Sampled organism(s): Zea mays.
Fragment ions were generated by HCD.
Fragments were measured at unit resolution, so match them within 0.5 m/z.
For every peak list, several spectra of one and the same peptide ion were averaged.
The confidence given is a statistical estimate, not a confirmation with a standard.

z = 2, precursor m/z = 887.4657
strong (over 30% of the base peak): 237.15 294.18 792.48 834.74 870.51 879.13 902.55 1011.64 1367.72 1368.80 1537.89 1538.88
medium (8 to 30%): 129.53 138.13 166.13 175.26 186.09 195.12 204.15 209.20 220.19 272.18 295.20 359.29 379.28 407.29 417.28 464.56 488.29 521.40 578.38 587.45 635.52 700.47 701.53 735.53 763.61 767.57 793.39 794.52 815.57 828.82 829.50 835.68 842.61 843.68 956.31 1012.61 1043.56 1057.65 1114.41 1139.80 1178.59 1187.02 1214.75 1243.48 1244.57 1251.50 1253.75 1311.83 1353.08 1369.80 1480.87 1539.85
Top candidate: VHGLGGGGGAPVDIVESPR (confidence 99%)
Elemental formula: C76H124N24O25; Calculated monoisotopic mass: 1772.9169 Da; Intensity explained: 45%; Bond coverage: 14 of 18; Residues whose order the peaks leave open: V1-H2, G9-A10, P11-V12
Identified fragments: 237.15: b2, 294.18: b3, 1011.64: y9, 1537.89: y17, 1538.88: y17 isotope, 1367.72: y15, 1368.80: y15 isotope, 700.47: y6, 175.26: y1, 763.61: b10, 1012.61: y9 isotope, 359.29: y3, 1253.75: y13, 1480.87: y16, 587.45: y5, 220.19: b2-NH3, 635.52: b8, 407.29: b4, 1139.80: y11, 272.18: y2, 578.38: b7, 209.20: a2, 521.40: b6, 701.53: y6 isotope, 379.28: a4, 815.57: y7, 488.29: y4, 842.61: b11-H2O